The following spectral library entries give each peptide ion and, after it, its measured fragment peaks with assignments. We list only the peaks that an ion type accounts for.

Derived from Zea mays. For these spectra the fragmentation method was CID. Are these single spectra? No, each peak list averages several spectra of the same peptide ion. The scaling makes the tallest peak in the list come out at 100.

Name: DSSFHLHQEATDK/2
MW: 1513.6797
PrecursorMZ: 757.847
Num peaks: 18
262.14 11 y_2+
363.18 24 y_3+
434.22 24 y_4+
539.76 22 y_9++
546.22 15 y_5-NH3+
574.23 33 b_5+
613.29 13 y_10++
659.30 13 a_6+
684.79 20 b_12++
687.31 39 b_6+
691.31 17 y_6+
748.85 52 prec-H2O++
749.33 100 prec-NH3++
796.36 11 a_7+
824.36 7 b_7+
828.37 57 y_7+
941.45 22 y_8+
1081.46 19 b_9+
Estimated confidence: confident, 99%

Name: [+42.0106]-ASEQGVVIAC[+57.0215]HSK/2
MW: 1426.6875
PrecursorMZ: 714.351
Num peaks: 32
312.11 14 b_3-H2O+
330.12 14 b_3+
345.13 11 internal SEQ
371.20 12 y_3+
385.12 5 internal C[+57.0215]HS
402.15 10 internal SEQG
440.17 8 b_4-H2O+
458.18 15 b_4+
497.19 8 b_5-H2O+
498.18 6 b_5-NH3+
515.20 60 b_5+
531.22 23 y_4+
540.77 7 y_10-H2O++
541.27 10 y_10-NH3++
549.78 10 y_10++
586.27 8 a_6+
596.26 4 b_6-H2O+
602.26 59 y_5+
605.29 6 y_11-H2O++
614.27 32 b_6+
657.82 16 y_12++
697.33 6 y_6-H2O+
705.34 12 prec-H2O++
705.83 14 prec-NH3++
796.41 6 y_7-H2O+
814.41 100 y_7+
826.41 5 b_8+
913.48 25 y_8+
970.50 82 y_9+
1081.53 14 y_10-NH3+
1098.56 22 y_10+
1227.60 4 y_11+
Estimated confidence: confident, 99%

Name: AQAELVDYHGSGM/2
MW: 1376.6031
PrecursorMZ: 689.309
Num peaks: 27
200.10 11 b_2+
271.13 21 b_3+
314.16 8 internal AEL
329.14 9 internal QAE
372.18 6 a_4+
382.17 8 b_4-H2O+
383.15 6 b_4-NH3+
400.18 32 b_4+
485.26 8 a_5+
488.18 29 y_5+
496.23 6 b_5-NH3+
513.26 21 b_5+
612.33 15 b_6+
644.78 14 y_12-H2O++
645.28 17 y_12-NH3++
651.24 41 y_6+
680.30 6 prec-H2O++
680.79 14 prec-NH3++
766.27 95 y_7+
847.33 6 y_8-H2O+
865.34 93 y_8+
978.42 90 y_9+
1089.45 7 y_10-H2O+
1107.46 58 y_10+
1160.49 8 y_11-H2O+
1178.50 100 y_11+
1289.53 8 y_12-NH3+
Estimated confidence: confident, 99%

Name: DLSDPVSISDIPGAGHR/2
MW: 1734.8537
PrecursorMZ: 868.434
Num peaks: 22
413.16 12 b_4-H2O+
431.17 20 b_4+
528.22 19 b_5+
594.30 100 y_6+
627.29 30 b_6+
653.34 92 y_13++
696.31 15 b_7-H2O+
707.38 29 y_7+
710.85 14 y_14++
711.35 20 y_14++ iso1
714.32 24 b_7+
754.36 19 y_15++
809.39 22 b_8-H2O+
822.41 20 y_8+
827.40 27 b_8+
859.41 18 prec-H2O++
909.44 87 y_9+
1022.52 23 y_10+
1029.46 13 b_10+
1109.56 39 y_11+
1142.54 13 b_11+
1305.67 12 y_13+
Estimated confidence: confident, 99%